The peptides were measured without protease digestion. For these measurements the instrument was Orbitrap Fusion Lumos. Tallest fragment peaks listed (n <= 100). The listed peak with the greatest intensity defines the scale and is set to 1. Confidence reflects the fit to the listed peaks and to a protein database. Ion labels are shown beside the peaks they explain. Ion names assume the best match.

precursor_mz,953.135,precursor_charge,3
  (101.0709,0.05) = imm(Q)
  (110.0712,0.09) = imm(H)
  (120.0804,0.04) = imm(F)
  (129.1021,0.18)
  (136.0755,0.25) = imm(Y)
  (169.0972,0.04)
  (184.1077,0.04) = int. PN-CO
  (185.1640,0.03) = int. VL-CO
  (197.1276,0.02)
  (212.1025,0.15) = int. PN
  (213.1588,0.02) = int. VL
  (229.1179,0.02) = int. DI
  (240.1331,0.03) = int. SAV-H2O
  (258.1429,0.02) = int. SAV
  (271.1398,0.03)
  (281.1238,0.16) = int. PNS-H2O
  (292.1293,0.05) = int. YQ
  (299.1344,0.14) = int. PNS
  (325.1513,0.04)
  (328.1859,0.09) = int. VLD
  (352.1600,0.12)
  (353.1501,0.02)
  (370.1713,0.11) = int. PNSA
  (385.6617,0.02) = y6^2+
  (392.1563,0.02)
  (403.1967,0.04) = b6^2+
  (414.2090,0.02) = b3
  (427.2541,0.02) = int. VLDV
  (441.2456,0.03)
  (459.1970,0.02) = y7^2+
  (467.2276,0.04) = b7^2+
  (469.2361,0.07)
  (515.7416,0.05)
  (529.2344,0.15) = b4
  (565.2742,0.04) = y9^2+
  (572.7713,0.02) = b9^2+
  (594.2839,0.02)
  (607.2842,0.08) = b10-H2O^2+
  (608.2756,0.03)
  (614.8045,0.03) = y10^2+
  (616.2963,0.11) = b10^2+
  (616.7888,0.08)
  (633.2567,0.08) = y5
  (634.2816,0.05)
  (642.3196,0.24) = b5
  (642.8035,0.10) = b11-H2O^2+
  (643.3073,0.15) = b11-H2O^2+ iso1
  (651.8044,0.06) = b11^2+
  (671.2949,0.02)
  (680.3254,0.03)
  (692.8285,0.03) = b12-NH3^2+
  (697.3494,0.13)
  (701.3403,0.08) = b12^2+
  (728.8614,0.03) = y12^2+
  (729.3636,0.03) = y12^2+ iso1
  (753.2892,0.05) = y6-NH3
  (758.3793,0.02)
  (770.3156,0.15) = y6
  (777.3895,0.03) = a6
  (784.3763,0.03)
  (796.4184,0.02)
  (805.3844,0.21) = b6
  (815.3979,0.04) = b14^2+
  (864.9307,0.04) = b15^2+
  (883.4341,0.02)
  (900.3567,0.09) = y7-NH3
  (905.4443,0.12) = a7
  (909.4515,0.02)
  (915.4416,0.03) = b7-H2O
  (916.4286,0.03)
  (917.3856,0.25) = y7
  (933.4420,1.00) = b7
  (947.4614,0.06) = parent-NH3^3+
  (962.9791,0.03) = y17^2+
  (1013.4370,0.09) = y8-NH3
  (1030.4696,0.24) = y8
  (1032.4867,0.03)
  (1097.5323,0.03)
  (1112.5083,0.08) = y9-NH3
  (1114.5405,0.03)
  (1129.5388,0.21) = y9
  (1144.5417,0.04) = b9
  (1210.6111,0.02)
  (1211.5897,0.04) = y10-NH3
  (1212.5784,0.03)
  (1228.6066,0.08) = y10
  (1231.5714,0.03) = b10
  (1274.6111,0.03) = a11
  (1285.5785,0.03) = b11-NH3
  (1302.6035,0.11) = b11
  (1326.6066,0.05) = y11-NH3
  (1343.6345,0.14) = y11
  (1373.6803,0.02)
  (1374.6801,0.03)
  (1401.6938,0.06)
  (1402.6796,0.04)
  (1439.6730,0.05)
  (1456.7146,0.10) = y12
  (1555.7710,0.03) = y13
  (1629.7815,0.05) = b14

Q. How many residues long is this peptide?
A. A total of 24 residues.

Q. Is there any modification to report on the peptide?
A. No, nothing to report.

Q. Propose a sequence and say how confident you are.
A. RQEDIYQPNSAVLDVVIFHRDDNN
Conf.: 99%

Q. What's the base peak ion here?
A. mz=933.4420; ion=b7; description=the first 7 residues (RQEDIYQ), charge 1+

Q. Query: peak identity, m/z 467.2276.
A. m/z 467.2276 = b7^2+; the first 7 residues (RQEDIYQ), charge 2+.

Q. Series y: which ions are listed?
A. y5, y6, y7, y8, y9, y10, y11, y12, y13 and y17.

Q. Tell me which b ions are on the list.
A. b3, b4, b5, b6, b7, b9, b10, b11, b12, b14 and b15.